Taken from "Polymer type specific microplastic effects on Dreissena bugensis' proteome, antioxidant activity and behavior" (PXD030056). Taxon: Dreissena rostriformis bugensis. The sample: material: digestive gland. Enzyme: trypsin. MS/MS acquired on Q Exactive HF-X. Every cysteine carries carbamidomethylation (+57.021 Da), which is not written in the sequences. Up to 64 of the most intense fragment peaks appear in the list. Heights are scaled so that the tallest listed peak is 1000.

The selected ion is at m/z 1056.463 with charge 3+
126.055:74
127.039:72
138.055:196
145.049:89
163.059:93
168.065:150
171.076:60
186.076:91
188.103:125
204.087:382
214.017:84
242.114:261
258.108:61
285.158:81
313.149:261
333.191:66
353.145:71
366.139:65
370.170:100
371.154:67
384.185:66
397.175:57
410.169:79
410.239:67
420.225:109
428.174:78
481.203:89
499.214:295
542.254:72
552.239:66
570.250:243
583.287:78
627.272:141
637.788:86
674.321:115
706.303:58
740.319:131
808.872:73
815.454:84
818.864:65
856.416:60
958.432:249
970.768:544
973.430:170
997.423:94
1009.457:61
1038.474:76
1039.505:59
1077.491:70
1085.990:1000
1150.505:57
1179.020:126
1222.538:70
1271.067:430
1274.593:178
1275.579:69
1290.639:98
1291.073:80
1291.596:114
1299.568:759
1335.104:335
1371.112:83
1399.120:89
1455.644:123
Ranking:
  AGEP[+15.9949]GAAGPSGEPGTP[+15.9949]GERGEPGFP[+15.9949]GEGGSP[+15.9949]GQR | 40%
  something unlisted | 60%
Precursor neutral mass: 3166.367 Da
Labelled peaks: 674.321 is y7, 973.430 is y10, 637.788 is y13²⁺, 808.872 is y16²⁺, 958.432 is y19²⁺, 1085.990 is y22²⁺, 1150.505 is y23²⁺, 1179.020 is y24²⁺, 1222.538 is y25²⁺, 1271.067 is y26²⁺, 1299.568 is y27²⁺, 1335.104 is y28²⁺, 1399.120 is y30²⁺, 1455.644 is y31²⁺, 970.768 is y31³⁺, 258.108 is b3, 371.154 is b4, 428.174 is b5, 499.214 is b6, 570.250 is b7, 627.272 is b8, 997.423 is b12, 1291.073 is y27-NH3²⁺, 353.145 is b4-H2O, 410.169 is b5-H2O, 481.203 is b6-H2O, 552.239 is b7-H2O, 542.254 is a7, 171.076 is int P[+15.9949]G, 242.114 is int P[+15.9949]GA, 313.149 is int P[+15.9949]GAA, 370.170 is int P[+15.9949]GAAG